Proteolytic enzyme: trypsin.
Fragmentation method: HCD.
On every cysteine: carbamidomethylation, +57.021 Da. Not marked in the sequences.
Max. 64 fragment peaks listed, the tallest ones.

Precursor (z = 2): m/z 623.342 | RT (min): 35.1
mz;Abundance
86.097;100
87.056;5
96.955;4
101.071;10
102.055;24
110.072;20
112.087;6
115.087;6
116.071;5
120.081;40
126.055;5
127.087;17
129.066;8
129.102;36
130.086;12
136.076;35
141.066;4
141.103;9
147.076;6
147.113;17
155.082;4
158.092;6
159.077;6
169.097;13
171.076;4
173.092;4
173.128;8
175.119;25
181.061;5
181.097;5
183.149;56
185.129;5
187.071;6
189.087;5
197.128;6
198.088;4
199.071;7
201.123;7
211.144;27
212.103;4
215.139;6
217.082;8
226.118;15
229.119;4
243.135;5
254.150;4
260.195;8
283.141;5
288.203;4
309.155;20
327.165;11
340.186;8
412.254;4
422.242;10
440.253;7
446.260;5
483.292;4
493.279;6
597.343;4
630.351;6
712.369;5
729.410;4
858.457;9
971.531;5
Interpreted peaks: {"147.11": "y1 +K", "260.20": "y2 +L", "446.26": "y4 +GE", "211.14": "b2 +LP", "129.10": "y1-H2O", "130.09": "y1-NH3", "729.41": "y7-CH4SO", "858.46": "y8-CH4SO", "183.15": "a2", "340.19": "int PIE", "86.10": "immonium L/I", "102.06": "immonium E"}
Call: LPIEVTM[Oxidation]GELK (0.90)
Mods: oxidation on M7; Theoretical neutral mass: 1244.6686 Da; Matched intensity: 41%; Bond coverage: 4 of 10; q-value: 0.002; Observed mass: 1244.669 Da